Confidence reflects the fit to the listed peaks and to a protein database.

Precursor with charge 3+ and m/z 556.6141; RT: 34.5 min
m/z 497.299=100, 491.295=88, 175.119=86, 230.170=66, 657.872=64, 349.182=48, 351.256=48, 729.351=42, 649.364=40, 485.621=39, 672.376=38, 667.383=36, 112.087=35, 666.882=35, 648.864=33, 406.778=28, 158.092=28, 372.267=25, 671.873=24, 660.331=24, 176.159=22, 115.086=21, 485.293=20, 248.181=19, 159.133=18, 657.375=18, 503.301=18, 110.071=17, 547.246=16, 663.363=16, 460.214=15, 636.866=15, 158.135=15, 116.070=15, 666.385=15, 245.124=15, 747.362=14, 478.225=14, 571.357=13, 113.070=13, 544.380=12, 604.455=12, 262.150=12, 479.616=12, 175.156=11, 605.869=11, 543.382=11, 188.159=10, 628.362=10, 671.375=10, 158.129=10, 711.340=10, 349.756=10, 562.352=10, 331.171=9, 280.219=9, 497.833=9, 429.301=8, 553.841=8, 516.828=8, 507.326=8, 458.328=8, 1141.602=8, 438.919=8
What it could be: {"[+229.1629]-K[+229.1629]RS[+79.9663]IS[+79.9663]ESSR": "medium, 70%", "[+229.1629]-K[+229.1629]RS[+79.9663]ISES[+79.9663]SR": "very low, 25%"}
These differ only in where the modification sits.
Protein's organism: Homo sapiens
Observed mass: 1666.820 Da
Annotated peaks (top candidate): 112.087: immonium R-NH3 | 158.092: y1-NH3 | 175.119: y1 | 230.170: whole tag | 245.124: y2-NH3 | 262.150: y2 | 331.171: y3-H2O | 349.182: y3 | 372.267: b2++ | 406.778: b3-H3PO4++ | 460.214: y4-H2O | 478.225: y4 | 503.301: b4-H2O++ | 547.246: y5-H3PO4 | 660.331: b6++ | 747.362: b8++

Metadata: This sample is of Homo sapiens origin. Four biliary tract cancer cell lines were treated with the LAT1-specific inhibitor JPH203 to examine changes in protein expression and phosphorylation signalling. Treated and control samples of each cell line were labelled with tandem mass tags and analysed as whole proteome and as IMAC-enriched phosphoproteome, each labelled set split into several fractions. Recorded for this sample: strain: KKU-100; material: biliary tract cancer cells; extract: IMAC phosphopeptide enrichment. Digested with trypsin. Measured on Q Exactive.